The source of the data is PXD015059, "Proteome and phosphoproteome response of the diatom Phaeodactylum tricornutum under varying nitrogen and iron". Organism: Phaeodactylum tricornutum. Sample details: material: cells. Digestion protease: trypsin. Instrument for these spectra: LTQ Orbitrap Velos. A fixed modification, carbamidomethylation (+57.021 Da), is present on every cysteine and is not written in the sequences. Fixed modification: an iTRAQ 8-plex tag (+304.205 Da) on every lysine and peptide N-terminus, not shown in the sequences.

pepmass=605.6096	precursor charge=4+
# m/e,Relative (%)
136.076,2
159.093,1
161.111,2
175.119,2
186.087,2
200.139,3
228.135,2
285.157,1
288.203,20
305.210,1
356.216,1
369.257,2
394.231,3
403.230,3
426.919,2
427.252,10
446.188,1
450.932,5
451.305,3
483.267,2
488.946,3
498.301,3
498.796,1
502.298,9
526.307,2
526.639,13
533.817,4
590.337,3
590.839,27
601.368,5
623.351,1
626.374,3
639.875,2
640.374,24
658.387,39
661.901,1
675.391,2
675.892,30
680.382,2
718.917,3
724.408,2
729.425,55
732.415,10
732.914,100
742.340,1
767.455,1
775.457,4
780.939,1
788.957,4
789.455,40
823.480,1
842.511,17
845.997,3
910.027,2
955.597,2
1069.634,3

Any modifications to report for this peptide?
None to report.

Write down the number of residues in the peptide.
Number of residues: 17.

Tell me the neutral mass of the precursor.
It comes to 2418.409 Da, via (m/z − 1.00728) × 4.

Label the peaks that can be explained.
| m/z | ion |
|---|---|
| 175.12 | y1+ +R |
| 288.20 | y2+ +L |
| 403.23 | y3+ +D |
| 502.30 | y4+ +V |
| 601.37 | y5+ +V |
| 658.39 | y6+ +G |
| 729.43 | y7+ +A |
| 842.51 | y8+ +L |
| 955.60 | y9+ +L |
| 1069.63 | y10+ +N |
| 369.26 | b1++ +K |
| 498.30 | b3++ +EE |
| 533.82 | b4++ +A |
| 590.84 | b5++ +N |
| 640.37 | b6++ +V |
| 675.89 | b7++ +A |
| 732.91 | b8++ +N |
| 789.46 | b9++ +L |
| 846.00 | b10++ +L |
| 910.03 | b12++ +AG |
| 356.22 | y7-H2O++ |
| 526.31 | y10-H2O++ |
| 724.41 | b8-NH3++ |
| 780.94 | b9-NH3++ |
| 186.09 | internal-AN |
| 200.14 | internal-NL-CO |
| 228.14 | internal-NL |
| 285.16 | internal-ANV |
| 427.25 | internal-VVDL |
| 305.21 | cleaved tag |

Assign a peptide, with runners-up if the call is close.
  KEEANVANLLAGVVDLR: very strong

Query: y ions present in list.
y1, y2, y3, y4, y5, y6, y7, y8, y9 and y10.